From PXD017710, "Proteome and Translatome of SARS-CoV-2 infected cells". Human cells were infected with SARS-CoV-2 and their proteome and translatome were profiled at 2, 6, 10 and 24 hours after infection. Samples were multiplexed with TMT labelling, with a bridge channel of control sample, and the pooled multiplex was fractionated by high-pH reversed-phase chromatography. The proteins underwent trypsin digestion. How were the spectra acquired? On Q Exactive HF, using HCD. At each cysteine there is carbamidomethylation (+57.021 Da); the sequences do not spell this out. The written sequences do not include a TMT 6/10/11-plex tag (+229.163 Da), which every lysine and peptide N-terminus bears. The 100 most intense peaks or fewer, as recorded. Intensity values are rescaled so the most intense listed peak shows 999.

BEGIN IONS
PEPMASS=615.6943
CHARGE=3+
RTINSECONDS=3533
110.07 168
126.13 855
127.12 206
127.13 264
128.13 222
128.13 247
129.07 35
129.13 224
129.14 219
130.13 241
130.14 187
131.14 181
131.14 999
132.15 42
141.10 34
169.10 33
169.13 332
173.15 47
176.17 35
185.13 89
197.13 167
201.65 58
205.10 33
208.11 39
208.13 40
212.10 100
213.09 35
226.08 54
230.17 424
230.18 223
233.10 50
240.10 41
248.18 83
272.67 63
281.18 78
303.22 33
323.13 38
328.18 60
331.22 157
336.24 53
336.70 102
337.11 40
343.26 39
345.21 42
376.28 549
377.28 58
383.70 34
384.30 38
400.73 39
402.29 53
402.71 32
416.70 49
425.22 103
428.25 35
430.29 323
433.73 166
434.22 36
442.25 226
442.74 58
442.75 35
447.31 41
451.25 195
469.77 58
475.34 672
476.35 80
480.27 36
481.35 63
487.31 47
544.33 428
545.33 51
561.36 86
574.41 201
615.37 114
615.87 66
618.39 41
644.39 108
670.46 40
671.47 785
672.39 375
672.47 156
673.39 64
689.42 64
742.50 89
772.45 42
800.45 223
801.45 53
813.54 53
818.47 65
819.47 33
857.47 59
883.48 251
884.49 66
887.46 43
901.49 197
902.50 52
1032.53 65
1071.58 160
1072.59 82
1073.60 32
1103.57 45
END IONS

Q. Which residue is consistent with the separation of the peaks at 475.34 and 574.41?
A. Subtraction gives 99.07, which matches the residue mass of valine (V) (99.07).

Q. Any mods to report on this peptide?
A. The answer is no.

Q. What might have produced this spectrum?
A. TVNQQTMAAPVVK, probability 99%

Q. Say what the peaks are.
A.
126.13 tag reporter
127.12 tag reporter
127.13 tag reporter
128.13 tag reporter
128.13 tag reporter
129.13 tag reporter
129.14 tag reporter
130.13 tag reporter
130.14 tag reporter
131.14 tag reporter
131.14 tag reporter
132.15 tag reporter isotope
141.10 int(AP-CO)
169.10 int(AP)
169.13 int(PV-CO)
197.13 int(PV)
205.10 int(TM-CO)
230.17 tag ion
233.10 int(TM)
303.22 a1
331.22 b1
336.24 y4²⁺
376.28 y1
377.28 y1 isotope
402.29 a2
430.29 b2
475.34 y2
476.35 y2 isotope
544.33 b3
545.33 b3 isotope
574.41 y3
644.39 a4
671.47 y4
672.39 b4
672.47 y4 isotope
673.39 b4 isotope
742.50 y5
772.45 a5
800.45 b5
801.45 b5 isotope
813.54 y6
883.48 b6-H2O
884.49 b6-H2O isotope
901.49 b6
902.50 b6 isotope
1032.53 b7
1103.57 b8

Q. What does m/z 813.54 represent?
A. That's y6 at m/z 813.54, in other words the last 6 residues (AAPVVK), charge 1+.

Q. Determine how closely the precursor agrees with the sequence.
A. By calculation the m/z is 615.6938, which means an error of +0.8 ppm.

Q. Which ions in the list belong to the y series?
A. y1, y2, y3, y4, y5 and y6.

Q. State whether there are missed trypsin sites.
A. No site was missed.